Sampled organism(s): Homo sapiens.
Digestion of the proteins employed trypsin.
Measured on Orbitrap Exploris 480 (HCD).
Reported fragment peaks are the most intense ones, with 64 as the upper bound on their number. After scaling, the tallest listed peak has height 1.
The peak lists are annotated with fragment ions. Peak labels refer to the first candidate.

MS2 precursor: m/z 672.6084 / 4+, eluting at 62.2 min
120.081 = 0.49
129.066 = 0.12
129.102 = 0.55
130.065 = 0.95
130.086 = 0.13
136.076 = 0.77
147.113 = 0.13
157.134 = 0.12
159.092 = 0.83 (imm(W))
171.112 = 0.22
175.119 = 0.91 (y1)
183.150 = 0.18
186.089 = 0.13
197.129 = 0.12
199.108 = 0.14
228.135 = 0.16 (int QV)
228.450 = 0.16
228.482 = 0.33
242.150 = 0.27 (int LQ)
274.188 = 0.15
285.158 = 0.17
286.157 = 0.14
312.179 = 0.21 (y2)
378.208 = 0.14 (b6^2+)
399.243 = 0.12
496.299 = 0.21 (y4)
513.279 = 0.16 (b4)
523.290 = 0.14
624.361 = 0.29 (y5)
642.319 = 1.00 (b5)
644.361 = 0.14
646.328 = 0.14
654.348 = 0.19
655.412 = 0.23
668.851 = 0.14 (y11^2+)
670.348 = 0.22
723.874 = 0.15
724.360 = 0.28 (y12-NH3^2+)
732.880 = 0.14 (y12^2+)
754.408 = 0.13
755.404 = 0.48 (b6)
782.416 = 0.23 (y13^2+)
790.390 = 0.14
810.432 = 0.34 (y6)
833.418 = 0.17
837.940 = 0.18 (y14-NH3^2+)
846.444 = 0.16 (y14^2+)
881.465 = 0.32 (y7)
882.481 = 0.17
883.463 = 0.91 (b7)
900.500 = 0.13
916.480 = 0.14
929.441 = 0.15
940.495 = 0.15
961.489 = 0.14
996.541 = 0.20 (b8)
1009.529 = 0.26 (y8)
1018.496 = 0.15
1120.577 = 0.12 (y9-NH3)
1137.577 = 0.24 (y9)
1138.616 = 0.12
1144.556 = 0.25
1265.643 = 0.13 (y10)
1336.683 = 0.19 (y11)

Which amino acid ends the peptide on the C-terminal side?
Arginine, R.

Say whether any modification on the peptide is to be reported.
Nope.

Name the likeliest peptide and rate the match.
{"RQVEELQLQVQAQQQAWQALHR": "very high"}

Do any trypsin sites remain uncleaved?
Cleavage did not occur after R1; the total is 1.

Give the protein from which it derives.
Polyamine-modulated factor 1 (PMF1, Q6P1K2), residues 171 to 192.